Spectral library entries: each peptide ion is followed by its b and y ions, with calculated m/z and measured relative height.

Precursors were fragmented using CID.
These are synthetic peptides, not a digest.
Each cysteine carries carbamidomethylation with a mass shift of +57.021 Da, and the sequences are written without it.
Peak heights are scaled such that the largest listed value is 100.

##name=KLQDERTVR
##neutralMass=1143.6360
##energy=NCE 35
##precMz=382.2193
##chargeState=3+
# Peak m/z	Intensity	Ion
266.172	3	y4^2
330.693	100	y5^2
370.245	2	b3
375.235	3	y3
452.236	3	y7^2
485.272	27	b4
485.769	6	b8^2
508.778	13	y8^2
END

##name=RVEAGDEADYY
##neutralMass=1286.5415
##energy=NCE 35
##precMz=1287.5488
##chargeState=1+
# Peak m/z	Intensity	Ion
385.219	2	b3
513.278	2	b5
531.209	4	y4
628.305	56	b6
757.348	11	b7
828.385	4	b8
943.412	100	b9
END

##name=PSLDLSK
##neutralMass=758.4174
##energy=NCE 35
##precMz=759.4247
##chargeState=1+
# Peak m/z	Intensity	Ion
234.145	5	y2
298.176	11	b3
347.229	33	y3
413.203	100	b4
462.256	30	y4
526.287	73	b5
575.340	32	y5
613.319	45	b6
662.372	16	y6
END

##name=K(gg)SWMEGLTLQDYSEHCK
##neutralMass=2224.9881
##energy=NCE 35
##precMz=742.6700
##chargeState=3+
# Peak m/z	Intensity	Ion
222.605	1	y3^2
258.632	6	b3^2
287.126	2	y4^2
307.143	14	y2
324.152	2	b4^2
330.177	22	b2
330.642	7	y5^2
412.174	25	y6^2
417.184	7	b6^2
444.202	22	y3
469.687	10	y7^2
473.726	4	b7^2
516.257	23	b3
524.250	27	b8^2
533.717	14	y8^2
573.245	16	y4
580.792	6	b9^2
590.259	25	y9^2
640.782	20	y10^2
644.821	13	b10^2
647.297	23	b4
660.277	43	y5
697.324	17	y11^2
702.335	16	b11^2
725.835	60	y12^2
776.340	14	b5
783.867	10	b12^2
790.357	34	y13^2
823.340	30	y6
827.383	9	b13^2
833.361	13	b6
855.877	45	y14^2
891.904	8	b14^2
938.367	57	y7
946.445	30	b7
948.916	100	y15^2
960.433	22	b15^2
992.432	59	y16^2
1040.449	19	b16^2
1047.493	20	b8
1066.426	43	y8
1160.577	10	b9
1179.510	11	y9
1280.558	13	y10
1288.635	3	b10
1403.662	3	b11
1450.663	2	y12
END

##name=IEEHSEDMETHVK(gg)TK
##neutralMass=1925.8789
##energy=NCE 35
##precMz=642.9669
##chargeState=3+
# Peak m/z	Intensity	Ion
243.134	15	b2
248.160	5	y2
298.637	1	b5^2
363.716	21	y5^2
372.177	6	b3
414.240	41	y6^2
420.672	3	b7^2
478.762	4	y7^2
486.192	3	b8^2
490.298	46	y3
509.235	13	b4
544.282	100	y8^2
550.714	40	b9^2
589.367	52	y4
596.267	11	b5
601.237	26	b10^2
666.317	13	y10^2
669.767	20	b11^2
709.833	67	y11^2
719.301	20	b12^2
725.310	5	b6
726.426	22	y5
778.362	87	y12^2
827.473	20	y6
840.337	57	b7
842.883	87	y13^2
890.894	18	b14^2
907.405	15	y14^2
956.516	6	y7
971.378	7	b8
1087.556	4	y8
1100.420	15	b9
1201.468	5	b10
1202.583	5	y9
1331.626	1	y10
1418.658	3	y11
1437.595	1	b12
END

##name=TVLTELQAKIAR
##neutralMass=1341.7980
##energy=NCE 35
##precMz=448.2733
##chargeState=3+
# Peak m/z	Intensity	Ion
175.119	1	y1
201.123	1	b2
246.156	7	y2
279.690	5	y5^2
343.719	1	y6^2
359.240	16	y3
400.261	3	y7^2
487.335	1	y4
492.790	9	b9^2
515.306	19	y9^2
544.298	3	b5
549.332	4	b10^2
558.372	18	y5
571.848	100	y10^2
584.850	1	b11^2
785.440	5	b7
END